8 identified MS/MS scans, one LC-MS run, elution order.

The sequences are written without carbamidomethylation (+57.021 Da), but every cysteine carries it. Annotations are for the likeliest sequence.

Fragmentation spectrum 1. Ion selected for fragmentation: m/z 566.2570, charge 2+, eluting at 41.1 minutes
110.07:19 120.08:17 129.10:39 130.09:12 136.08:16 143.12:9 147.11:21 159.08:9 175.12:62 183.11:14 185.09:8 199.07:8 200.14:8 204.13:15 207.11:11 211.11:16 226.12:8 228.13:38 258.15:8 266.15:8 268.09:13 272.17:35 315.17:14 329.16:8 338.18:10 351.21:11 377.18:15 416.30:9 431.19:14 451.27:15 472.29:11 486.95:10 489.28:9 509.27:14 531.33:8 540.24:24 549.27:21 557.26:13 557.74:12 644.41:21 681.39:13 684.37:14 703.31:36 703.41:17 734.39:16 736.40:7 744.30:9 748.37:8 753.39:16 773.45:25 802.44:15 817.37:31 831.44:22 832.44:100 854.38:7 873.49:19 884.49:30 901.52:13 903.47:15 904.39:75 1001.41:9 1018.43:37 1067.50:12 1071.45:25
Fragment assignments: y1 +R = 175.12, y3 +SD = 377.18, y4 +Y = 540.24, y5 +Y = 703.31, y6 +N = 817.37, y7 +S = 904.39, y8 +N = 1018.43, b2 +LN = 228.13, b3 +S = 315.17, y8-NH3 = 1001.41, b2-NH3 = 211.11, a2 = 200.14, prec-H2O++ = 557.26, prec-NH3++ = 557.74, immonium Y = 136.08
Best candidate: LNSNYYSDR
P(correct): 99%
Explained intensity: 34% | Source protein: NADH dehydrogenase [ubiquinone] 1 alpha subcomplex subunit 7 (g.14572, A0A1B6EN85)

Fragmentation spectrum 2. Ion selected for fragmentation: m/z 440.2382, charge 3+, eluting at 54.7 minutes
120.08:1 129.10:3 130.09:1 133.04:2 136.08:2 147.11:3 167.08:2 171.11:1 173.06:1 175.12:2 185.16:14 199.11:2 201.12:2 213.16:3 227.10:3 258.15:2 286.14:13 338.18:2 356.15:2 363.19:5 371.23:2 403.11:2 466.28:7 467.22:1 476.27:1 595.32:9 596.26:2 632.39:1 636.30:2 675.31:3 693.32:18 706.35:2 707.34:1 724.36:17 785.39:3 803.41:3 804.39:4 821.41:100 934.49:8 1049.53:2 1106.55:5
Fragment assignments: y1 +K = 147.11, y3 +YR = 466.28, y4 +E = 595.32, y5 +E = 724.36, y6 +P = 821.41, y7 +L = 934.49, y8 +D = 1049.53, y9 +G = 1106.55, b2 +VL = 213.16, y1-H2O = 129.10, y1-NH3 = 130.09, y5-H2O = 706.35, y6-H2O = 803.41, y6-NH3 = 804.39, a2 = 185.16, internal-LG = 171.11, internal-GD = 173.06, internal-PE-CO = 199.11, internal-PE = 227.10, internal-LGD = 286.14, internal-PEE = 356.15, internal-PEEYR = 675.31, immonium Y = 136.08
Best candidate: VLGDLPEEYRK
P(correct): 99%
Explained intensity: 80% | Source protein: NADH dehydrogenase [ubiquinone] iron-sulfur protein 4, mitochondrial (g.10313, A0A1B6GVE2)

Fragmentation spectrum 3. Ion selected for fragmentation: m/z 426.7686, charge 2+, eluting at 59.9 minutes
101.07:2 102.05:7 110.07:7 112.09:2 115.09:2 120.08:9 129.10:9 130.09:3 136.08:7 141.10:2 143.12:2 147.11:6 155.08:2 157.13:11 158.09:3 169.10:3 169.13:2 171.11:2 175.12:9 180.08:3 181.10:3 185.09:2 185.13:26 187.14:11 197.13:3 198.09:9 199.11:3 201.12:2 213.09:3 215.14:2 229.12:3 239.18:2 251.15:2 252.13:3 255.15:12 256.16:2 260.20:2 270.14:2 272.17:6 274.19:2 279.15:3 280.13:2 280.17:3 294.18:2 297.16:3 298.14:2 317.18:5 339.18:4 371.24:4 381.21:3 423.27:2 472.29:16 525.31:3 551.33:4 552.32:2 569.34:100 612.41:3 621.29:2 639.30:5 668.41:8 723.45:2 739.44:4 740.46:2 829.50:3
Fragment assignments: y1 +R = 175.12, y2 +P = 272.17, y3 +V = 371.24, y4 +T = 472.29, y5 +P = 569.34, y6 +V = 668.41, y7 +A = 739.44, b2 +LA = 185.13, y1-NH3 = 158.09, y2-NH3 = 255.15, y5-H2O = 551.33, y5-NH3 = 552.32, a2 = 157.13, internal-AV-CO = 143.12, internal-VP-CO = 169.13, internal-AV = 171.11, internal-PT-H2O = 181.10, internal-VP = 197.13, internal-PT = 199.11, internal-TV = 201.12, immonium R-NH3 = 112.09
Best candidate: LAVPTVPR
P(correct): 99%
Explained intensity: 59% | Source protein: transketolase (g.28438, A0A1B6FLZ4)

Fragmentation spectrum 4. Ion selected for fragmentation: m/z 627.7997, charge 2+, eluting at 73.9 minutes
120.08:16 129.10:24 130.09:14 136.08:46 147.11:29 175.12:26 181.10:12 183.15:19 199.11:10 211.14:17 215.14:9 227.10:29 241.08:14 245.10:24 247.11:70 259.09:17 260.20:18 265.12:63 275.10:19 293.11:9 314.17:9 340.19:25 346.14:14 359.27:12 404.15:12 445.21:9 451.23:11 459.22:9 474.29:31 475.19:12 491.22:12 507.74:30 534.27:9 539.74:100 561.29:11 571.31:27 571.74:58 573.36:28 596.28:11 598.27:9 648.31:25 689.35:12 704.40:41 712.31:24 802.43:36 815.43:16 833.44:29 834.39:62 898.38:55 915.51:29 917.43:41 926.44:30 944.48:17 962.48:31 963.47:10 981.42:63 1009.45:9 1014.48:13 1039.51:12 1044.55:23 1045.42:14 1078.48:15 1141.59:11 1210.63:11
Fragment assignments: y1 +K = 147.11, y2 +I = 260.20, y3 +V = 359.27, y4 +D = 474.29, y5 +V = 573.36, y6 +M = 704.40, y7 +E = 833.44, y8 +E = 962.48, b2 +EY = 293.11, y1-H2O = 129.10, y1-NH3 = 130.09, y7-H2O = 815.43, y8-H2O = 944.48, b2-H2O = 275.10, b3-H2O = 404.15, a2 = 265.12, internal-VDV = 314.17, internal-MVD = 346.14, internal-MVDV = 445.21, internal-EMVD = 475.19, immonium Y = 136.08
Best candidate: EYEEMVDVIK
P(correct): 99%
Explained intensity: 31% | Source protein: NAD(P)-binding domain-containing protein (g.16171, A0A1B6FHV3)

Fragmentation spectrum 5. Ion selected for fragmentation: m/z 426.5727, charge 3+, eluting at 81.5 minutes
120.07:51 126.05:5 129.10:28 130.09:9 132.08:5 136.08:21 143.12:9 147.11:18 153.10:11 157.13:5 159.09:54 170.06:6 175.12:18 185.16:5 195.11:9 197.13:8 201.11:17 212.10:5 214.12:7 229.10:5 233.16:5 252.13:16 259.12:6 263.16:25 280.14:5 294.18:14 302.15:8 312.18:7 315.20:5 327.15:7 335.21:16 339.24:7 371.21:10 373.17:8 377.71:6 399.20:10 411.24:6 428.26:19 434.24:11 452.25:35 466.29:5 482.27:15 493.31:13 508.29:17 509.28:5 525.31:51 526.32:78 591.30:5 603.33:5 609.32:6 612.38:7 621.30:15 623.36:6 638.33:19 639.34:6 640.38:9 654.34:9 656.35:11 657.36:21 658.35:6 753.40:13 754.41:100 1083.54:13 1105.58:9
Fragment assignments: y1 +K = 147.11, y2 +F = 294.18, y4 +GT = 452.25, y5 +W = 638.33, b3 +KLP = 339.24, b5 +PG = 493.31, b6 +F = 640.38, y1-H2O = 129.10, y1-NH3 = 130.09, y4-H2O = 434.24, y5-NH3 = 621.30, b6-NH3 = 623.36, a6 = 612.38, internal-PPG = 252.13, internal-PGF = 302.15, internal-PPGF = 399.20, immonium W = 159.09
Best candidate: KLPPGFWGTFK
P(correct): 99%
Explained intensity: 29% | Source protein: Cytochrome b-c1 complex subunit 7 (g.12537, A0A1B6EWG2)

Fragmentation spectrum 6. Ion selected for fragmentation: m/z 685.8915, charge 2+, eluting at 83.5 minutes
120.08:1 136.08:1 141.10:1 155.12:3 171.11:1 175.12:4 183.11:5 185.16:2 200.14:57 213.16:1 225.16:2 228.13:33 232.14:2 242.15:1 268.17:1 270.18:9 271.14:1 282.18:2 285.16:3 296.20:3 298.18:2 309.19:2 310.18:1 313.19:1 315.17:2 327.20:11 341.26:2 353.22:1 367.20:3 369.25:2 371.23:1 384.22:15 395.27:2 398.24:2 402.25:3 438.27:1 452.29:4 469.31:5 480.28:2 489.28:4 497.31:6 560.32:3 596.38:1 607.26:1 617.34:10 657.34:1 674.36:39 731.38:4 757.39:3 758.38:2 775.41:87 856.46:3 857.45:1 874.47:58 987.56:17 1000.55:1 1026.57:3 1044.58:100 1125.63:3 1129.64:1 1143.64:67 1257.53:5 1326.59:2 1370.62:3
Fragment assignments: y1 +R = 175.12, y2 +G = 232.14, y4 +GL = 402.25, y5 +S = 489.28, y6 +A = 560.32, y7 +G = 617.34, y8 +G = 674.36, y9 +T = 775.41, y10 +V = 874.47, y11 +L = 987.56, y12 +G = 1044.58, y13 +V = 1143.64, b2 +NI = 228.13, b3 +V = 327.20, b4 +G = 384.22, b5 +L = 497.31, b6 +V = 596.38, b12 = 1026.57, y8-NH3 = 657.34, y9-H2O = 757.39, y9-NH3 = 758.38, y10-H2O = 856.46, y10-NH3 = 857.45, y13-H2O = 1125.63, b3-H2O = 309.19, b3-NH3 = 310.18, b4-NH3 = 367.20, b5-NH3 = 480.28, a2 = 200.14, a5 = 469.31, internal-GL = 171.11, internal-IV-CO = 185.16, internal-IV = 213.16, internal-IVG = 270.18, internal-VTGG = 315.17, internal-VGLV = 369.25, internal-GLVT = 371.23
Best candidate: NIVGLVTGGASGLGR
P(correct): 99%
Explained intensity: 91% | Source protein: 3-hydroxyacyl-CoA dehydrogenase type-2 (g.21174, A0A1B6F172)

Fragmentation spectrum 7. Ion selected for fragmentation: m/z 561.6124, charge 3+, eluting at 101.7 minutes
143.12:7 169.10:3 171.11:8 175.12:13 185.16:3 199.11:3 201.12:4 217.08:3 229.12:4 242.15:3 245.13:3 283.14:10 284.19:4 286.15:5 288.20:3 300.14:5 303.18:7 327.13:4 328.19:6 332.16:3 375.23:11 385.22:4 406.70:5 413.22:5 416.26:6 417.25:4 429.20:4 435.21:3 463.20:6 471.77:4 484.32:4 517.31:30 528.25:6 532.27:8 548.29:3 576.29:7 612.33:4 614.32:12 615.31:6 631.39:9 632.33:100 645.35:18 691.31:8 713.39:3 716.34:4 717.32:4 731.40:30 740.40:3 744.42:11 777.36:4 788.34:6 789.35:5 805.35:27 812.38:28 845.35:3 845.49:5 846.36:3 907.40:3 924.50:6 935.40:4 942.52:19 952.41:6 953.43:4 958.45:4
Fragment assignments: y1 +R = 175.12, y2 +Q = 303.18, y3 +L = 416.26, y4 +T = 517.31, y5 +D = 632.33, y6 +V = 731.40, b3 +YPA = 332.16, b4 +M = 463.20, b5 +I = 576.29, b6 +D = 691.31, b7 +N = 805.35, b8 +F = 952.41, y2-NH3 = 286.15, y5-H2O = 614.32, y5-NH3 = 615.31, y6-H2O = 713.39, b7-NH3 = 788.34, b8-NH3 = 935.40, a4 = 435.21, a7 = 777.36, internal-PA = 169.10, internal-ID-CO = 201.12, internal-DT = 217.08, internal-ID = 229.12, internal-LQ = 242.15, internal-PAM = 300.14, internal-PAMI = 413.22, internal-PAMID = 528.25
Best candidate: YPAMIDNFVDTLQR
P(correct): 99%
Explained intensity: 58%

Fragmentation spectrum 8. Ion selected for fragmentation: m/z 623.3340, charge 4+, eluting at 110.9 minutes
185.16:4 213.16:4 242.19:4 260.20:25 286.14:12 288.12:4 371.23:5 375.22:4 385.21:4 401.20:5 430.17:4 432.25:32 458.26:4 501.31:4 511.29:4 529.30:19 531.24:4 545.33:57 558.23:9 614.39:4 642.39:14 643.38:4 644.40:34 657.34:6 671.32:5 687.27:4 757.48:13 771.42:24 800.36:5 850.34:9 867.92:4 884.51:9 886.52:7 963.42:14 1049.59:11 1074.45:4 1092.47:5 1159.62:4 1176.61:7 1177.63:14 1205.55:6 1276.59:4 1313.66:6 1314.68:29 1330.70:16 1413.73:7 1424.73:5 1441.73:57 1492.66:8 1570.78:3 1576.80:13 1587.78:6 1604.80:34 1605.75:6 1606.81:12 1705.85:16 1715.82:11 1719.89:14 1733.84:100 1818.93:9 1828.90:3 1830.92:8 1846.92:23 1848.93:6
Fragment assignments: y2 +LK = 260.20, y3 +D = 375.22, y4 +G = 432.25, y5 +L = 545.33, y6 +V = 644.40, y7 +I = 757.48, y8 +E = 886.52, y9 +Y = 1049.59, y10 +Q = 1177.63, y13 +YEH = 1606.81, y14 +L = 1719.89, y15 +E = 1848.93, b2 +KL = 242.19, b4 +SE = 458.26, b5 +A = 529.30, b6 +L = 642.39, b7 +E = 771.42, b8 +L = 884.51, b10 +YE = 1176.61, b11 +H = 1313.66, b11++ = 657.34, b12 +Q = 1441.73, b13 +Y = 1604.80, b14 +E = 1733.84, b15 +I = 1846.92, y15-H2O = 1830.92, b5-H2O = 511.29, b13-NH3 = 1587.78, b14-H2O = 1715.82, b15-H2O = 1828.90, a5 = 501.31, a6 = 614.39, a12 = 1413.73, a13 = 1576.80, a14 = 1705.85, a15 = 1818.93, internal-IV-CO = 185.16, internal-IV = 213.16, internal-LGD = 286.14, internal-SEA = 288.12, internal-VLGD = 385.21, internal-LSEA = 401.20, internal-YEH = 430.17, internal-YEHQ = 558.23
Best candidate: KLSEALELYEHQYEIVLGDLK
P(correct): 99%
Explained intensity: 82% | Source protein: Uncharacterized protein (g.16850, A0A1B6FCE2)

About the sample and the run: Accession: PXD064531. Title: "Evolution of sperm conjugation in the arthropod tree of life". Sample conditions: organism: Cuerna striata; material: spermatostyles (pooled from several males); extract: SDS-PAGE gel slice, in-gel tryptic digest; fraction: gel slice 4. Digestion protease: trypsin. Measurements were performed with Orbitrap Fusion Lumos as the instrument.